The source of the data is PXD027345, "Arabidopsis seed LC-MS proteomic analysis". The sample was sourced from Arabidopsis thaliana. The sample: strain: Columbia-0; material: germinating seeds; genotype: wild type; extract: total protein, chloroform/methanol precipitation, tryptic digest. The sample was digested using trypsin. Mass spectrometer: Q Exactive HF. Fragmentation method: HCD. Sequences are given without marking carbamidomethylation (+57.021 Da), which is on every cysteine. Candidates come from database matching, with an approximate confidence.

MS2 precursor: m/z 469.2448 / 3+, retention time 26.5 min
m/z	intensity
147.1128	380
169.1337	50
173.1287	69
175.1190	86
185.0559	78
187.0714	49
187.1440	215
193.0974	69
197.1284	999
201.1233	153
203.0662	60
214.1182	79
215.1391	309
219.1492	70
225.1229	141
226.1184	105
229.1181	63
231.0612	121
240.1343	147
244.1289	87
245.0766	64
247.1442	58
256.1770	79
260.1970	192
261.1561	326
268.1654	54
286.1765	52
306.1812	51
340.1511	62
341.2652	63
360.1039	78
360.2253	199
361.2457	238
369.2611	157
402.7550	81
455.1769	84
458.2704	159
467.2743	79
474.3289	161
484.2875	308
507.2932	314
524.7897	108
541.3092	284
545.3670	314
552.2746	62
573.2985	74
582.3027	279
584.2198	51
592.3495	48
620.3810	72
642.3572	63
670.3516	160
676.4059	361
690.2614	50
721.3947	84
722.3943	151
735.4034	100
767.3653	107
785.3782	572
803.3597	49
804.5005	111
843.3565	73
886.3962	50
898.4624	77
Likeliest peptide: EIDDEKMALTLK (confidence 90%)
Modifications: none
Monoisotopic mass: 1404.7170 Da
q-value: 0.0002
Precursor neutral mass: 1404.713 Da
Marked peaks:
147.1128	380	y1
169.1337	50	?
173.1287	69	?
175.1190	86	?
185.0559	78	?
187.0714	49	?
187.1440	215	?
193.0974	69	?
197.1284	999	?
201.1233	153	?
203.0662	60	?
214.1182	79	?
215.1391	309	a2
219.1492	70	?
225.1229	141	b2-H2O
226.1184	105	?
229.1181	63	?
231.0612	121	?
240.1343	147	?
244.1289	87	?
245.0766	64	?
247.1442	58	?
256.1770	79	?
260.1970	192	y2
261.1561	326	?
268.1654	54	internal ALT-H2O
286.1765	52	internal ALT
306.1812	51	?
340.1511	62	b3-H2O
341.2652	63	?
360.1039	78	internal DDE
360.2253	199	?
361.2457	238	y3
369.2611	157	?
402.7550	81	y7^2
455.1769	84	b4-H2O
458.2704	159	y8-H2O^2
467.2743	79	y8^2
474.3289	161	y4
484.2875	308	?
507.2932	314	?
524.7897	108	y9^2
541.3092	284	?
545.3670	314	y5
552.2746	62	?
573.2985	74	y10-H2O^2
582.3027	279	y10^2
584.2198	51	b5-H2O
592.3495	48	?
620.3810	72	?
642.3572	63	?
670.3516	160	?
676.4059	361	y6
690.2614	50	?
721.3947	84	?
722.3943	151	?
735.4034	100	?
767.3653	107	?
785.3782	572	?
803.3597	49	?
804.5005	111	y7
843.3565	73	b7-H2O
886.3962	50	?
898.4624	77	?